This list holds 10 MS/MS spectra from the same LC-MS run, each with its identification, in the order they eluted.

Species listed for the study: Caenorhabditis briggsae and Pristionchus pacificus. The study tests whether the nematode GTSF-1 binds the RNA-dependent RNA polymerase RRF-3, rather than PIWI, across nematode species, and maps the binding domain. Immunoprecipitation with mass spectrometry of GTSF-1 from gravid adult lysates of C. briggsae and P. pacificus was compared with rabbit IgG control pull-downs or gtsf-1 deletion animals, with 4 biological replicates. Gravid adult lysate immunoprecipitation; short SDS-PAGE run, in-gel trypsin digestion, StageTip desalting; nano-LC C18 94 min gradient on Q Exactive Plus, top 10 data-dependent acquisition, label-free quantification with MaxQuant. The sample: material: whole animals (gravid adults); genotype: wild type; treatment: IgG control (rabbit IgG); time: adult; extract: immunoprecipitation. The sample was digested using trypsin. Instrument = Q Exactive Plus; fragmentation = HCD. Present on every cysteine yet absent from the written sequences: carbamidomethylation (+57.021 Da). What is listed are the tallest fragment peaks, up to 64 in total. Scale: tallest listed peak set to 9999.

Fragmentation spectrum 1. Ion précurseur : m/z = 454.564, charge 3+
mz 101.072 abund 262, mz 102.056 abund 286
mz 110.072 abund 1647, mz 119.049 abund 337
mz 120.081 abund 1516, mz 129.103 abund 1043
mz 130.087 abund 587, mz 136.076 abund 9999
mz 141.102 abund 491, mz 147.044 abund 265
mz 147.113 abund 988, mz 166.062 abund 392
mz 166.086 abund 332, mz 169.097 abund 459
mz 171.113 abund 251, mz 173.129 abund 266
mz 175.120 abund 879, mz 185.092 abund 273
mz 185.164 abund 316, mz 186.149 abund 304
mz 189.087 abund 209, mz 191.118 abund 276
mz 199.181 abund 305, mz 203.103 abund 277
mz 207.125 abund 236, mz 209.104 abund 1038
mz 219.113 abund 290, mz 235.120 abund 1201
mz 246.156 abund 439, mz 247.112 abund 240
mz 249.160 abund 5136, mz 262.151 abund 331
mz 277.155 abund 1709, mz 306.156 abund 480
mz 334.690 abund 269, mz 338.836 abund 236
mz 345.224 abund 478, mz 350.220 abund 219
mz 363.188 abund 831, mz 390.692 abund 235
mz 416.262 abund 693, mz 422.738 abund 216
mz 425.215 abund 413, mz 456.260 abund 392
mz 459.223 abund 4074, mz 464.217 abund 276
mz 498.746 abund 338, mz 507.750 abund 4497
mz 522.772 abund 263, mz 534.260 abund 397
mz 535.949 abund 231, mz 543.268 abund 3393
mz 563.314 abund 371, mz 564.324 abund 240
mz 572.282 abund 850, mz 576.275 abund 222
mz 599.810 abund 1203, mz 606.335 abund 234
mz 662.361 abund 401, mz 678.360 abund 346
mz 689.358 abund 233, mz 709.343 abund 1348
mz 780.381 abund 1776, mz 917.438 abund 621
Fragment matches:
ion	m/z
y1 +R	175.120
y2 +S	262.151
y3 +Y	425.215
y4 +F	572.282
y5 +H	709.343
y6 +A	780.381
y6++	390.692
y7 +H	917.438
y7++	459.223
y8++ +P	507.750
y8+++	338.836
y9++ +A	543.268
y10++ +L	599.810
b2 +YL	277.155
y8-H2O++	498.746
y9-H2O++	534.260
a2	249.160
AP-CO internal	141.102
AP internal	169.097
PH-CO internal	207.125
HA internal	209.104
PH internal	235.120
APH internal	306.156
immonium H	110.072
immonium F	120.081
immonium Y	136.076
Matches:
1. YLAPHAHFYSR, probability 0.99
Calculated monoisotopic mass: 1360.6677 Da
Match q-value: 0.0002

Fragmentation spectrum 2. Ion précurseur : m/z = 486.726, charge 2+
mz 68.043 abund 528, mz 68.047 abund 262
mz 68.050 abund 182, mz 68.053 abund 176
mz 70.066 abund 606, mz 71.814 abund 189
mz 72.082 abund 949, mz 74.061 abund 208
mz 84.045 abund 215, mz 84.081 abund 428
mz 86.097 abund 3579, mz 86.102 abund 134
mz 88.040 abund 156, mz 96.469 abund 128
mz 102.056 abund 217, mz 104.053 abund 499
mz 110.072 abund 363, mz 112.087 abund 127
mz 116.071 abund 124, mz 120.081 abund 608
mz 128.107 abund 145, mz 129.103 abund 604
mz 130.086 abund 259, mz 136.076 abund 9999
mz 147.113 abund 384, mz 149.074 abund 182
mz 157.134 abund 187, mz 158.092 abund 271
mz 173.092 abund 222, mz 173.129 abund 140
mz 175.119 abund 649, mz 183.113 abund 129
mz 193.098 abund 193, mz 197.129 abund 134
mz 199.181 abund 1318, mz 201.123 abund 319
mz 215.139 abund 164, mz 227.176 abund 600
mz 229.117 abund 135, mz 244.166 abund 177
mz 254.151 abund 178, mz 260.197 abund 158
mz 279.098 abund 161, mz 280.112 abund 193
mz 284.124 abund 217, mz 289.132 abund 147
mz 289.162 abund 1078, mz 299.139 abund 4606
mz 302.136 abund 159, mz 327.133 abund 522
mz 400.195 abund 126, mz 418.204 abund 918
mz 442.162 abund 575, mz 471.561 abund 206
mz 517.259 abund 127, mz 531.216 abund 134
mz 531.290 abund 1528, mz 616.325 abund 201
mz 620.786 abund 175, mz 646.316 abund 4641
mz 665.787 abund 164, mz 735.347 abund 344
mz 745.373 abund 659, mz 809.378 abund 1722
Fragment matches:
ion	m/z
y1 +R	175.119
y3 +GG	289.162
y4 +E	418.204
y5 +L	531.290
y6 +D	646.316
y7 +Y	809.378
b2 +YY	327.133
b3 +D	442.162
y1-NH3	158.092
y4-H2O	400.195
a2	299.139
DL-CO internal	201.123
DL internal	229.117
YD internal	279.098
immonium E-H2O	84.045
immonium L/I	86.097
immonium D	88.040
immonium E	102.056
immonium R-NH3	112.087
immonium Y	136.076
Matches:
1. YYDLEGGR, probability 0.99
Calculated monoisotopic mass: 971.4349 Da
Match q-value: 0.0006

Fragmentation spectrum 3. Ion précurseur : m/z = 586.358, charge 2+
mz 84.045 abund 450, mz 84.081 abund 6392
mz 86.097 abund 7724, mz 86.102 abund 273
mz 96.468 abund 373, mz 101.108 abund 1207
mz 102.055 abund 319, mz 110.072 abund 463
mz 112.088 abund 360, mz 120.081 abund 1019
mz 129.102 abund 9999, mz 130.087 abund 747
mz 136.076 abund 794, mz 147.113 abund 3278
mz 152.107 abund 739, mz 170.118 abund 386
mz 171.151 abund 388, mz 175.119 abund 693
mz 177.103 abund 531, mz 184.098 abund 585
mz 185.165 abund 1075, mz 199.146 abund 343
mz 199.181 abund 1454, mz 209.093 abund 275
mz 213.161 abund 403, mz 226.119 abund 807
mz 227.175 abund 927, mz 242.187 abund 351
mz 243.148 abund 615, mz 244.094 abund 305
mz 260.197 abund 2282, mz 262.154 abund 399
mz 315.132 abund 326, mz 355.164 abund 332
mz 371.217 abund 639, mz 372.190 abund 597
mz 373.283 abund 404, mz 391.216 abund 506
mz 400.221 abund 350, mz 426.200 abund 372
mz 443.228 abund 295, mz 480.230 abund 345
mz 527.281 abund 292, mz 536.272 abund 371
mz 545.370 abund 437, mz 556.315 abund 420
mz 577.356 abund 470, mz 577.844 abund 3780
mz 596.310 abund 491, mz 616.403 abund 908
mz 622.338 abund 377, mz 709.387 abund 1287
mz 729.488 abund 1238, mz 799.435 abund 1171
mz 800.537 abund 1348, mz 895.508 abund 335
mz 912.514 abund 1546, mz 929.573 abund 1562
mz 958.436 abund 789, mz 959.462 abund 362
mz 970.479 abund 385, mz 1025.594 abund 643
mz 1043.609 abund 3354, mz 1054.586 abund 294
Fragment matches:
ion	m/z
y1 +K	147.113
y2 +L	260.197
y3 +I	373.283
y5 +TA	545.370
y6 +A	616.403
y7 +L	729.488
y8 +A	800.537
y9 +E	929.573
y10 +N	1043.609
b2 +KN	243.148
b3 +E	372.190
b4 +A	443.228
b5 +L	556.315
b8 +ATA	799.435
b8++	400.221
b9 +I	912.514
b10 +L	1025.594
y1-H2O	129.102
y1-NH3	130.087
y2-H2O	242.187
b2-NH3	226.119
b3-NH3	355.164
b4-NH3	426.200
b8-H2O++	391.216
b9-NH3	895.508
a1	101.108
precursor-H2O++	577.356
precursor-NH3++	577.844
IL-CO internal	199.181
IL internal	227.175
NE internal	244.094
NEA internal	315.132
immonium E-H2O	84.045
immonium K-NH3	84.081
immonium L/I	86.097
immonium E	102.055
Matches:
1. KNEALATAILK, probability 0.99
Calculated monoisotopic mass: 1170.6972 Da
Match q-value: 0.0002

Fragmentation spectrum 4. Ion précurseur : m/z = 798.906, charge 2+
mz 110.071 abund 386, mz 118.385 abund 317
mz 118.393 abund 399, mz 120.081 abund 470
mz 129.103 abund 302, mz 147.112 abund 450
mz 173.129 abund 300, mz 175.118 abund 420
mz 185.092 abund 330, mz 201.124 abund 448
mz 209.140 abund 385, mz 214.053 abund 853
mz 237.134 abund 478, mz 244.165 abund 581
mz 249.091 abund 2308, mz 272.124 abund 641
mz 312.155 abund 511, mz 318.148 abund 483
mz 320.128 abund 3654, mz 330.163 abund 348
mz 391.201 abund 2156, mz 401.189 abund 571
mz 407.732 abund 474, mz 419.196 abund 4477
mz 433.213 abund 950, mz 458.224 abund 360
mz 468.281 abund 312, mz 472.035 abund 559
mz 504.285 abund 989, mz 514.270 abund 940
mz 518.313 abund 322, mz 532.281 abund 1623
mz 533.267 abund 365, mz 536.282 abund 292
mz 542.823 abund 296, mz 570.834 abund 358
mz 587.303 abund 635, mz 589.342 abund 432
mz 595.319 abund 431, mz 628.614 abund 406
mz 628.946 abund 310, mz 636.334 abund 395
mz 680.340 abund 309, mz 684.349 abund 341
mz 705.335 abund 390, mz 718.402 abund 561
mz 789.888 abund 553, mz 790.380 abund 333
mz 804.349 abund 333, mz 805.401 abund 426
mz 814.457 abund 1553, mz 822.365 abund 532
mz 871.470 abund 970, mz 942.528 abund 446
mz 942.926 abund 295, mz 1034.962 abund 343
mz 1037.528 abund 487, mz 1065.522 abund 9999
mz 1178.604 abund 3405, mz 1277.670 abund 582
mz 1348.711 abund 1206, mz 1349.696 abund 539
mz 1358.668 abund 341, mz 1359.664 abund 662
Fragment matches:
ion	m/z
y1 +K	147.112
y2 +P	244.165
y9	805.401
y11 +PY	1065.522
y11++	533.267
y12 +L	1178.604
y13 +V	1277.670
y14 +A	1348.711
b2 +TM(ox)	249.091
b3 +A	320.128
b4 +V	419.196
b5 +L	532.281
y1-H2O	129.103
b2-CH4SO	185.092
b4-H2O	401.189
b5-CH4SO	468.281
b5-H2O	514.270
a4	391.201
a5	504.285
precursor-H2O++	789.888
precursor-NH3++	790.380
M(ox)AV internal	318.148
Matches:
1. TM(ox)AVLPYSSGTTGAPK, probability 0.90
Calculated monoisotopic mass: 1595.7865 Da
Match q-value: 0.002

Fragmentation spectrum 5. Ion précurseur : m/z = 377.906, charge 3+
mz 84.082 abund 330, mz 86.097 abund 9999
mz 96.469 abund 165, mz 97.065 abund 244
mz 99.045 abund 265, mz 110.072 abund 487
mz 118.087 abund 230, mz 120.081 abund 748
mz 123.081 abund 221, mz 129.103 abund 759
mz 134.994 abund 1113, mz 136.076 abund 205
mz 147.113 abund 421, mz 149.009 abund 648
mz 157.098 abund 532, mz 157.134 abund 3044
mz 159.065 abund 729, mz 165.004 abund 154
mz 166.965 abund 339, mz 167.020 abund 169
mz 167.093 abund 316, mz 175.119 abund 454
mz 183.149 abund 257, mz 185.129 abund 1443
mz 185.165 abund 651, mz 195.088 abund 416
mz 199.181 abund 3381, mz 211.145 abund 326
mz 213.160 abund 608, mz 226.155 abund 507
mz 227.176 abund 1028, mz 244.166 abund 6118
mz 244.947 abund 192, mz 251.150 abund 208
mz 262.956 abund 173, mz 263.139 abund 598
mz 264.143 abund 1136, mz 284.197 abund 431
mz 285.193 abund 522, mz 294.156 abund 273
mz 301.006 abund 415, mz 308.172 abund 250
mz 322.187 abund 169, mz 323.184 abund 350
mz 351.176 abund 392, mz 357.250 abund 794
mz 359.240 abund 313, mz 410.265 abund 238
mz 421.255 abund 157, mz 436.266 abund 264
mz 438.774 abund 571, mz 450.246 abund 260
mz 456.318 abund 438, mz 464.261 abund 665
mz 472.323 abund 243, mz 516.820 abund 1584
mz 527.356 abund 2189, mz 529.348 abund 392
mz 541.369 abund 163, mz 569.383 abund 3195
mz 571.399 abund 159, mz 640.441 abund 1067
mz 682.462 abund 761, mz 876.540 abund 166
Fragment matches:
ion	m/z
y1 +R	175.119
y3 +AI	359.240
y4 +L	472.323
y5 +P	569.383
y5++	285.193
y6 +L	682.462
y7++ +H	410.265
y8 +G	876.540
y8++	438.774
y10++ +GV	516.820
b2 +VG	157.098
b5 +VGH	450.246
a2	129.103
VGH internal	294.156
GHL internal	308.172
GVGH internal	351.176
immonium L/I	86.097
immonium H	110.072
Matches:
1. VGVGHLPLAIR, probability 0.99
Calculated monoisotopic mass: 1130.6924 Da
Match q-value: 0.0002

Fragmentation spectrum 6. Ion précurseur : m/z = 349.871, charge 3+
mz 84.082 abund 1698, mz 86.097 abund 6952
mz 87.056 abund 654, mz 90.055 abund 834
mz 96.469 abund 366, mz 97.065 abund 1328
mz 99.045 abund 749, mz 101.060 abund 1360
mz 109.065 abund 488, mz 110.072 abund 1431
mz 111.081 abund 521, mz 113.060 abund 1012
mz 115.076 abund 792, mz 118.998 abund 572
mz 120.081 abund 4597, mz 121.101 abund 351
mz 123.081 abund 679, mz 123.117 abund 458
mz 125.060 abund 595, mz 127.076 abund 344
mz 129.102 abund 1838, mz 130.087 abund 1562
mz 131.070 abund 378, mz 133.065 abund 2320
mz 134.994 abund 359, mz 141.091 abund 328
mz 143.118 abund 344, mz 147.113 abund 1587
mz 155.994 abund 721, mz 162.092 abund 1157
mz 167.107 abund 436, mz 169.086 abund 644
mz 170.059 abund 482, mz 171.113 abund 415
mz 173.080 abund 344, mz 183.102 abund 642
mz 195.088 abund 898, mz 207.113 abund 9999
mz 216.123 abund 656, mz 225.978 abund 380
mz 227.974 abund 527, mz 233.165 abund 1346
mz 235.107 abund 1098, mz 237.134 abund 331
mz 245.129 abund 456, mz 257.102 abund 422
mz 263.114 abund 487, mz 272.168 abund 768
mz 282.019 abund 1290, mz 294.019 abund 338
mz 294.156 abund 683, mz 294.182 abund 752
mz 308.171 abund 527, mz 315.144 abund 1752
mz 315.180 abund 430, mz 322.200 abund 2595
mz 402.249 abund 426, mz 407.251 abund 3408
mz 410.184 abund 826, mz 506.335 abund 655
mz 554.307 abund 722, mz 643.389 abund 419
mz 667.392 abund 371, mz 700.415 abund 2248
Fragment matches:
ion	m/z
y1 +K	147.113
y2 +F	294.182
y4 +VL	506.335
y5 +H	643.389
y5++	322.200
y6 +G	700.415
y7++ +I	407.251
b2 +SF	235.107
y1-H2O	129.102
y1-NH3	130.087
a2	207.113
IG-CO internal	143.118
IG internal	171.113
GH internal	195.088
HV internal	237.134
GHV internal	294.156
IGH internal	308.171
immonium K-NH3	84.082
immonium L/I	86.097
immonium H	110.072
immonium F	120.081
Matches:
1. SFIGHVLFK, probability 0.99
Calculated monoisotopic mass: 1046.5913 Da
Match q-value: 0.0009

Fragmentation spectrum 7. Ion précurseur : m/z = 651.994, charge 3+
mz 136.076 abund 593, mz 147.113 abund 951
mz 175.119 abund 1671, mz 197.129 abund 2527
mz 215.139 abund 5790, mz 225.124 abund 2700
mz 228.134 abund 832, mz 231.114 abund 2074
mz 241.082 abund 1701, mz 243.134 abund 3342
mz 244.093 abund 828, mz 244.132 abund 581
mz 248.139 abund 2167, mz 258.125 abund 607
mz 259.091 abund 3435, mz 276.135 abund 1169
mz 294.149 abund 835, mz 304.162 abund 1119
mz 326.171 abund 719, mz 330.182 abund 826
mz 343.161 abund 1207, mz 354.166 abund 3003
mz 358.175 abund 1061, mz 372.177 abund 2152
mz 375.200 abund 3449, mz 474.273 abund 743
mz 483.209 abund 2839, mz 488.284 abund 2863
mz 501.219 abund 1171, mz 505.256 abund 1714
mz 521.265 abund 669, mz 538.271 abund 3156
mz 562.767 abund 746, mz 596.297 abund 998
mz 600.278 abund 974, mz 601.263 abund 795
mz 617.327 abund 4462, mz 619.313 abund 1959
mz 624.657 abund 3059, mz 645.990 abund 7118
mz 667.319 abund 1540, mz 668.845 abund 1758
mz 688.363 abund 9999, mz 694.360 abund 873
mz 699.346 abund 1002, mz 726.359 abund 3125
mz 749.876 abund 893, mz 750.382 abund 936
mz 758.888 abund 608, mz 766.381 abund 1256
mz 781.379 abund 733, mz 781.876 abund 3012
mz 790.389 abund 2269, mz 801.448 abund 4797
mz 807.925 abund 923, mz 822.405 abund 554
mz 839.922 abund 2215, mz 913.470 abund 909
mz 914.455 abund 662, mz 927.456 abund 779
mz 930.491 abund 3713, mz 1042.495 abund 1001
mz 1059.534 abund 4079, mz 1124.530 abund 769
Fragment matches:
ion	m/z
y1 +K	147.113
y2 +M(ox)	294.149
y4 +PF	538.271
y5 +E	667.319
y6 +V	766.381
y8++ +DK	505.256
y9 +D	1124.530
y9++	562.767
y10++ +L	619.313
y11++ +V	668.845
y12++ +D	726.359
y13++ +Q	790.389
y14++ +V	839.922
b2 +QF	276.135
b3 +V	375.200
y4-CH4SO	474.273
y12-CH4SO++	694.360
y13-H2O++	781.379
y13-NH3++	781.876
y14-CH4SO++	807.925
b2-H2O	258.125
b3-NH3	358.175
b5-H2O	600.278
b5-NH3	601.263
b6-H2O	699.346
b8-H2O	927.456
b9-H2O	1042.495
b14-NH3++	822.405
a2	248.139
precursor-H2O+++	645.990
VEP internal	326.171
VQD internal	343.161
Matches:
1. QFVQDVLDDKVEPFM(ox)K, probability 0.99
Calculated monoisotopic mass: 1952.9554 Da
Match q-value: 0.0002

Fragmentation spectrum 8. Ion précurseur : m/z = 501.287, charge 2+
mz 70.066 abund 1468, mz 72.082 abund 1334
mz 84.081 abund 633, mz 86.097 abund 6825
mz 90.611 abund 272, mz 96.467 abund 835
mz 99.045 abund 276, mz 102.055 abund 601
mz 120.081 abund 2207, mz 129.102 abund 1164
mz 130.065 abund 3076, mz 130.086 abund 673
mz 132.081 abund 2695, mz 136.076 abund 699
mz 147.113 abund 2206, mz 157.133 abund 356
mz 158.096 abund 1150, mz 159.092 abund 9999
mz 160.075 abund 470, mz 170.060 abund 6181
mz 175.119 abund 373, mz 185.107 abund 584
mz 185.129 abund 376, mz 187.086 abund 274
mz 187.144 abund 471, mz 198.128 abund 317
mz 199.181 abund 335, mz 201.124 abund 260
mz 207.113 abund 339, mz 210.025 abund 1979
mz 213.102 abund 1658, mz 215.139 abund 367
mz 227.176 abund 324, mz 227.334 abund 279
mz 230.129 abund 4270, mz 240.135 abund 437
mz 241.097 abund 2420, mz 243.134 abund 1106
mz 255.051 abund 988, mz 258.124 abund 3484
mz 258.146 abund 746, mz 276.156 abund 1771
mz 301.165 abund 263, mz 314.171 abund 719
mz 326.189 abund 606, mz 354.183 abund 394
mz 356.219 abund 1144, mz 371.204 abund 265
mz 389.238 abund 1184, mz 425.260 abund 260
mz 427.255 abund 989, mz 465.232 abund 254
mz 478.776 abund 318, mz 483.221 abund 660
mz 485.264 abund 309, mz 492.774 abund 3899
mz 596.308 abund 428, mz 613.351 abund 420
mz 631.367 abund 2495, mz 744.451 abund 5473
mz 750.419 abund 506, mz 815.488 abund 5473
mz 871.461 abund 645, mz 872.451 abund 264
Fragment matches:
ion	m/z
y1 +K	147.113
y2 +E	276.156
y3 +I	389.238
y5 +EL	631.367
y6 +I	744.451
y7 +A	815.488
b2 +WA	258.124
b3 +I	371.204
y1-H2O	129.102
y1-NH3	130.086
y2-H2O	258.146
y5-H2O	613.351
a2	230.129
precursor-NH3++	492.774
AI-CO internal	157.133
AI internal	185.129
LI-CO internal	199.181
IE-CO internal	215.139
LI internal	227.176
IE internal	243.134
AIE internal	314.171
IEL internal	356.219
AIEL internal	427.255
ELIE internal	485.264
immonium K-NH3	84.081
immonium L/I	86.097
immonium E	102.055
immonium W	159.092
Matches:
1. WAIELIEK, probability 0.99
Calculated monoisotopic mass: 1000.5593 Da
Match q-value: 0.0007

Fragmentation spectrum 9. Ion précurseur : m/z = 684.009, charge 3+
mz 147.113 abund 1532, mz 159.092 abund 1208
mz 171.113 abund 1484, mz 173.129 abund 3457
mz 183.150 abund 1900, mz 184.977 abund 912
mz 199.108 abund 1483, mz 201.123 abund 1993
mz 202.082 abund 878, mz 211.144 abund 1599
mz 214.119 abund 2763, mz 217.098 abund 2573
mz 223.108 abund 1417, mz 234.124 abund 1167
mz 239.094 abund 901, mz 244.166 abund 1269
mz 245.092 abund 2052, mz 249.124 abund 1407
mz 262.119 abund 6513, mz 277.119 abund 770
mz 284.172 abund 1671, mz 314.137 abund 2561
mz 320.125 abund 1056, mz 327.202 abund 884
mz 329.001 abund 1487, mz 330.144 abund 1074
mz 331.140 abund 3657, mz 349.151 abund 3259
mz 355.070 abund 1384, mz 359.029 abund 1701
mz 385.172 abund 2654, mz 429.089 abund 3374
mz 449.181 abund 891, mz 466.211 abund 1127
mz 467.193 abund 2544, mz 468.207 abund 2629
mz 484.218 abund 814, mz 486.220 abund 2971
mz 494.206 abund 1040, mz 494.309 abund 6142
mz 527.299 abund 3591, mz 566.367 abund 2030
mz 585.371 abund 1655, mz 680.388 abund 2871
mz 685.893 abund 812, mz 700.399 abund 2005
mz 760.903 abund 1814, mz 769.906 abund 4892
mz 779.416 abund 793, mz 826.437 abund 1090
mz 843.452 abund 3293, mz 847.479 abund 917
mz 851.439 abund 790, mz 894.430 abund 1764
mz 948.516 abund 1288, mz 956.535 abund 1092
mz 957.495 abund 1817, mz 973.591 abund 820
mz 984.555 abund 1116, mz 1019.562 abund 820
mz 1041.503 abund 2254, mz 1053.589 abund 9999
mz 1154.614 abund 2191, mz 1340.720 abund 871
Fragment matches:
ion	m/z
y1 +K	147.113
y2 +H	284.172
y4 +PL	494.309
y5 +W	680.388
y6 +Y	843.452
y7 +L	956.535
y8 +P	1053.589
y8++	527.299
y13++	769.906
y14++ +Y	851.439
b2 +FN	262.119
b3 +S	349.151
y13-H2O++	760.903
b2-NH3	245.092
b3-H2O	331.140
b4-H2O	494.206
a2	234.124
PT-CO internal	171.113
PL-CO internal	183.150
PT internal	199.108
NS internal	202.082
PL internal	211.144
PTD internal	314.137
PTDA internal	385.172
PTDAT internal	486.220
immonium W	159.092
Matches:
1. FNSYPTDATPLYWPLHK, probability 0.99
Calculated monoisotopic mass: 2048.9996 Da
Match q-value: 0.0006

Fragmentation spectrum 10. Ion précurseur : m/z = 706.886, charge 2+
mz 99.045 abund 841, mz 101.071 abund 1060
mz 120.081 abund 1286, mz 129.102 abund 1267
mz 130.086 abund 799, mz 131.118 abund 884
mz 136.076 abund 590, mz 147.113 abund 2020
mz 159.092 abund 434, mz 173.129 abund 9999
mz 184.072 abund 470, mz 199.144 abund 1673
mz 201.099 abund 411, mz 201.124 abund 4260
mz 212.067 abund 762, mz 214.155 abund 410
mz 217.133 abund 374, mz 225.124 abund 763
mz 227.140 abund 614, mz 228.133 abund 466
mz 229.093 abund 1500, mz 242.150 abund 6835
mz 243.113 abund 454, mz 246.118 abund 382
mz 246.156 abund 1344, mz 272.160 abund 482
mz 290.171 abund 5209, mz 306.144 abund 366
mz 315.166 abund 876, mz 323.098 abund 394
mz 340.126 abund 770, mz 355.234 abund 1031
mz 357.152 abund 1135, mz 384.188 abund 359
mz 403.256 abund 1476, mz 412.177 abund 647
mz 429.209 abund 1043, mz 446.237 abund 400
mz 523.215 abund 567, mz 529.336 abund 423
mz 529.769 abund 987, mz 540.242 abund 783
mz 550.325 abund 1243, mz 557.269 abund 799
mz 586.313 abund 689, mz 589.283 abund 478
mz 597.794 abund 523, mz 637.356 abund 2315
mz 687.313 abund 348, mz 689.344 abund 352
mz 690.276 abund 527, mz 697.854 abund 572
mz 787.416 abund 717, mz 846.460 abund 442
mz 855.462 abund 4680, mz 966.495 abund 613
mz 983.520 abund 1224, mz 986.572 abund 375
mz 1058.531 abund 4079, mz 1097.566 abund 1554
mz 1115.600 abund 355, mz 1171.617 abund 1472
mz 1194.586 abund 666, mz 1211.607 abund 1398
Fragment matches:
ion	m/z
y2 +AR	246.156
y9	1058.531
y9++	529.769
y10 +L	1171.617
y10++	586.313
b2 +IQ	242.150
b3 +L	355.234
b2-NH3	225.124
a2	214.155
immonium Q	101.071
Matches:
1. IQLPDMQIIDAR, probability 0.90
Calculated monoisotopic mass: 1411.7493 Da
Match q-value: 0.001